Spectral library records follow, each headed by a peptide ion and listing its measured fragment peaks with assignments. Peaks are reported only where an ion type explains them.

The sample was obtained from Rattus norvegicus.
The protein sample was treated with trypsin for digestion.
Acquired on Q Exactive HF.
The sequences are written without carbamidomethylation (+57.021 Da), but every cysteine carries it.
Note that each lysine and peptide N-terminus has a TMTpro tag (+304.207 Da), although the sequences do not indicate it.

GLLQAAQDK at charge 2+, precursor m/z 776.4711
305.2143   0.09 (whole tag)
362.2357   0.08 (b1)
447.3248   0.05 (a2)
451.3196   0.21 (y1)
475.3196   0.14 (b2)
560.4088   0.03 (a3)
566.3450   0.08 (y2)
588.4038   0.15 (b3)
677.3793   0.02 (y3-NH3)
688.4683   0.03 (a4)
694.4055   0.09 (y3)
716.4626   0.21 (b4)
759.5049   0.02 (a5)
765.4426   0.14 (y4)
767.4682   0.02 (prec-H2O 2+)
787.4992   0.17 (b5)
836.4794   0.15 (y5)
858.5360   0.13 (b6)
946.5248   0.01 (y6-H2O)
947.5117   0.04 (y6-NH3)
958.6002   0.01 (a7)
964.5378   0.08 (y6)
986.5957   0.07 (b7)
1077.6224   0.07 (y7)
1101.6219   0.15 (b8)
1190.7074   0.02 (y8)
1551.9366   1.00 (prec)
Conf.: very strong, 99%

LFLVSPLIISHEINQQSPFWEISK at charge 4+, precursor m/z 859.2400
110.0711   0.07 (imm H)
120.0807   0.07 (imm F)
159.0916   0.34 (imm W)
217.1334   0.15 (internal-PF-CO)
245.1283   0.12 (internal-PF)
305.2143   0.04 (whole tag)
316.1292   0.10 (internal-WE)
332.1606   0.03 (internal-SPF)
354.1409   0.03 (internal-SHE)
418.2986   0.11 (b1)
431.2084   0.08 (internal-PFW)
451.3199   0.33 (y1)
538.3520   1.00 (y2)
560.2505   0.15 (internal-PFWE)
565.3671   0.11 (b2)
651.4363   0.52 (y3)
678.4514   0.24 (b3)
762.4690   0.04 (y4-H2O)
777.5198   0.29 (b4)
780.4789   0.33 (y4)
846.5413   0.12 (b5-H2O)
864.5516   0.32 (b5)
943.5934   0.04 (b6-H2O)
966.5583   0.14 (y5)
1074.6896   0.12 (b7)
1187.7729   0.15 (b8)
1210.6807   0.11 (y7)
1300.8575   0.09 (b9)
1387.8889   0.07 (b10)
1506.9380   0.08 (b11-H2O)
1524.9463   0.08 (b11)
1625.9962   0.08 (a12)
1653.9904   0.54 (b12)
1739.0798   0.04 (a13)
1767.0745   0.41 (b13)
1853.1223   0.04 (a14)
1881.1172   0.35 (b14)
1981.1827   0.06 (a15)
1992.1597   0.06 (b15-NH3)
2009.1761   0.40 (b15)
2109.2410   0.06 (a16)
2120.2136   0.10 (b16-NH3)
2137.2351   0.38 (b16)
2196.2715   0.09 (a17)
2206.2532   0.53 (b17-H2O)
2224.2661   0.46 (b17)
2321.3198   0.03 (b18)
2440.3943   0.07 (a19)
2451.3633   0.05 (b19-NH3)
2468.3887   0.17 (b19)
2654.4634   0.09 (b20)
2783.5088   0.05 (b21)
Conf.: very strong, 99%

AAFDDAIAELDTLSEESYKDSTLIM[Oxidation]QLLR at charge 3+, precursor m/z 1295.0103
175.1187   0.07 (y1)
305.2141   0.04 (whole tag)
348.2562   0.03 (a1)
376.2511   0.11 (b1)
447.2881   0.08 (b2)
529.3451   0.03 (y4)
594.3567   0.05 (b3)
612.3822   0.06 (y5-CH4SO)
676.3807   0.03 (y5)
709.3839   0.13 (b4)
725.4670   0.03 (y6-CH4SO)
824.4104   0.24 (b5)
895.4470   0.27 (b6)
1008.5315   0.29 (b7)
1026.6298   0.17 (y9-CH4SO)
1079.5687   0.17 (b8)
1090.6283   0.12 (y9)
1141.6559   0.06 (y10-CH4SO)
1205.6542   0.05 (y10)
1208.6112   0.15 (b9)
1321.6958   0.06 (b10)
1436.7220   0.08 (b11)
1537.7699   0.04 (b12)
1573.9600   0.04 (y11-CH4SO)
1632.8427   0.02 (b13-H2O)
1637.9535   0.02 (y11)
1801.0228   0.03 (y12)
1824.0522   0.06 (y13-CH4SO)
1888.0538   0.06 (y13)
1953.0972   0.05 (y14-CH4SO)
2169.1709   0.07 (y16-CH4SO)
2233.1692   0.05 (y16)
2383.3027   0.11 (y18-CH4SO)
2447.3010   0.09 (y18)
2611.4146   0.04 (y20-CH4SO)
2675.4121   0.03 (y20)
2678.3718   0.05 (b19)
2740.4570   0.03 (y21-CH4SO)
2793.3940   0.11 (b20)
2811.4946   0.07 (y22-CH4SO)
2875.4800   0.06 (y22)
2995.6143   0.08 (y24-CH4SO)
3059.6099   0.05 (y24)
3094.5605   0.03 (b23)
3110.6414   0.05 (y25-CH4SO)
3174.6375   0.03 (y25)
3207.6445   0.04 (b24)
3443.7722   0.04 (y28-CH4SO)
3690.8726   0.03 (b28-H2O)
3883.0142   1.00 (prec)
Conf.: very strong, 99%

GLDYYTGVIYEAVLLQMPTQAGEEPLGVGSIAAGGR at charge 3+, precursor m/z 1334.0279
136.0758   0.05 (imm Y)
175.1188   0.03 (y1)
232.1407   0.02 (y2)
242.1502   0.02 (internal-LQ)
277.1554   0.03 (internal-IY)
289.1619   0.06 (y3)
293.1135   0.07 (internal-YE)
305.2144   0.02 (whole tag)
309.1556   0.02 (internal-PTQ-H2O)
327.1666   0.04 (internal-PTQ)
355.2339   0.02 (internal-LLQ)
360.1990   0.05 (y4)
364.1505   0.08 (internal-YEA)
398.2030   0.03 (internal-PTQA)
406.1971   0.08 (internal-IYE)
431.2363   0.09 (y5)
463.2178   0.02 (internal-YEAV)
475.3206   0.02 (b2)
477.2335   0.04 (internal-IYEA)
584.2670   0.02 (internal-PTQAGE)
590.3466   0.08 (b3)
631.3521   0.02 (y7)
688.3737   0.18 (y8)
753.4117   0.09 (b4)
787.4422   0.03 (y9)
844.4634   0.09 (y10)
916.4731   0.13 (b5)
999.5109   0.05 (b6-H2O)
1017.5209   0.12 (b6)
1054.6010   0.37 (y12)
1056.5323   0.25 (b7-H2O)
1074.5428   0.28 (b7)
1145.6158   0.08 (a8)
1173.6110   1.00 (b8)
1183.6414   0.10 (y13)
1268.6837   0.02 (b9-H2O)
1286.6964   0.82 (b9)
1312.6877   0.04 (y14)
1369.7076   0.21 (y15)
1440.7423   0.15 (y16)
1449.7573   0.29 (b10)
1551.7854   0.02 (y17-NH3)
1578.8018   0.28 (b11)
1649.8364   0.31 (b12)
1748.9032   0.16 (b13)
1766.9037   0.60 (y19)
1861.9860   0.05 (b14)
1897.9443   0.11 (y20)
2008.9822   0.02 (y21-NH3)
2026.0052   0.04 (y21)
2234.1743   0.03 (b17)
Conf.: very strong, 99%

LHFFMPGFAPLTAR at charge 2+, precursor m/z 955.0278
110.0712   0.09 (imm H)
120.0807   0.03 (imm F)
175.1189   0.12 (y1)
257.1399   0.03 (internal-HF-CO)
285.1346   0.04 (internal-HF)
305.2144   0.14 (whole tag)
312.1917   0.02 (internal-PLT)
330.1770   0.02 (y3-NH3)
373.1871   0.04 (internal-PGFA)
390.3036   0.18 (a1)
418.2984   0.41 (b1)
432.2030   0.03 (internal-HFF)
527.3627   0.10 (a2)
540.3141   0.08 (y5-NH3)
555.3575   0.28 (b2)
557.3403   0.09 (y5)
563.2433   0.03 (internal-HFFM)
628.3784   0.05 (y6)
674.4308   0.09 (a3)
702.4261   0.18 (b3)
775.4465   0.02 (y7)
821.4992   0.08 (a4)
832.4675   0.05 (y8)
849.4941   0.26 (b4)
912.4937   0.08 (y9-NH3)
929.5200   0.62 (y9)
946.0233   0.02 (prec-H2O 2+)
952.5399   0.05 (a5)
980.5350   0.22 (b5)
1043.5366   0.02 (y10-NH3)
1060.5612   0.25 (y10)
1134.6088   0.03 (b7)
1207.6292   0.44 (y11)
1253.6833   0.05 (a8)
1281.6797   0.05 (b8)
1352.7155   0.10 (b9)
1354.6984   0.46 (y12)
1474.7324   0.03 (y13-NH3)
1491.7570   0.58 (y13)
1909.0475   1.00 (prec)
Conf.: very strong, 99%

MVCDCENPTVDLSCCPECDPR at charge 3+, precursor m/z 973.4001
171.1127   0.05 (internal-PT-CO)
175.1188   0.08 (y1)
181.0970   0.09 (internal-PT-H2O)
199.1076   0.06 (internal-PT)
201.1232   0.02 (internal-TV)
254.1608   0.02 (y2-H2O)
255.1452   0.04 (y2-NH3)
272.1718   1.00 (y2)
276.0649   0.04 (internal-CD)
290.0801   0.02 (internal-CE)
316.1503   0.02 (internal-TVD)
387.1340   0.02 (internal-CPE)
404.1235   0.02 (internal-CEN)
408.2596   0.02 (a1)
413.2029   0.12 (internal-PTVD)
436.2544   0.15 (b1)
502.1599   0.05 (internal-PECD)
507.3281   0.02 (a2)
535.3231   0.24 (b2)
547.2288   0.03 (y4)
667.3588   0.02 (a3)
695.3535   0.18 (b3)
756.2992   0.02 (y6-NH3)
773.3241   0.23 (y6)
810.3800   0.33 (b4)
933.3540   0.13 (y7)
942.4154   0.04 (a5)
970.4105   0.15 (b5)
1071.4587   0.06 (a6)
1093.3853   0.14 (y8)
1099.4532   0.28 (b6)
1180.4166   0.25 (y9)
1185.5007   0.07 (a7)
1196.4736   0.06 (b7-NH3)
1213.4952   0.55 (b7)
1293.5011   0.10 (y10)
1310.5490   0.02 (b8)
1391.5103   0.02 (y11-NH3)
1394.5754   0.04 (b9-NH3)
1408.5284   0.20 (y11)
1507.5966   0.06 (y12)
1608.6473   0.02 (y13)
1608.6705   0.02 (b11-NH3)
1625.6899   0.02 (b11)
1705.6959   0.06 (y14)
Conf.: very strong, 99%